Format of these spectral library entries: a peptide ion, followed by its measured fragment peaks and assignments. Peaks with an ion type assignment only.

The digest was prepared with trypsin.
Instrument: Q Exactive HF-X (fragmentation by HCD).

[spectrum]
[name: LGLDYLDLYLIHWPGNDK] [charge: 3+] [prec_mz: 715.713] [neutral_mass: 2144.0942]
129.104; 26 (y1-H2O)
130.088; 23 (y1-NH3)
136.078; 49 (imm(Y))
143.120; 20 (a2)
147.115; 38 (y1)
171.116; 43 (b2)
286.144; 24 (internal GLD)
392.185; 32 (internal LDY)
399.228; 22 (b4)
505.272; 18 (internal LDYL)
530.263; 100 (y5)
735.882; 33 (y12++)
853.407; 39 (y7)
873.955; 25 (y14++)
931.469; 25 (y15++)
966.479; 28 (y8)
1016.512; 19 (y17++)
1079.573; 22 (y9)
1242.645; 21 (y10)
Confidence in the match: 0.90

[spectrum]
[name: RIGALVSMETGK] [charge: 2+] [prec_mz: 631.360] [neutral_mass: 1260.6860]
104.055; 20 (imm(M))
129.104; 66 (y1-H2O)
130.088; 20 (y1-NH3)
147.115; 56 (y1)
186.126; 22 (y2-H2O)
204.137; 92 (y2)
305.186; 100 (y3)
468.253; 29 (y9++)
610.414; 36 (b6)
622.355; 44 (p-H2O++)
622.851; 51 (p-NH3++)
652.309; 21 (y6)
697.447; 28 (b7)
828.491; 30 (b8)
929.534; 25 (a9)
957.533; 85 (b9)
1058.577; 31 (b10)
1115.603; 29 (b11)
Confidence in the match: 0.99

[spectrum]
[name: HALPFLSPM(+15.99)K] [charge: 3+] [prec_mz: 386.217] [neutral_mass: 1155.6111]
110.073; 25 (imm(H))
120.083; 59 (imm(F))
129.104; 58 (y1-H2O)
130.088; 38 (y1-NH3)
147.115; 100 (y1)
209.106; 27 (b2)
294.152; 11 (y2)
304.181; 21 (b3-H2O)
322.192; 51 (b3)
327.207; 14 (y3-CH4SO)
391.206; 40 (y3)
414.241; 23 (y4-CH4SO)
419.247; 15 (b4)
478.240; 29 (y4)
566.317; 37 (b5)
Confidence in the match: 0.99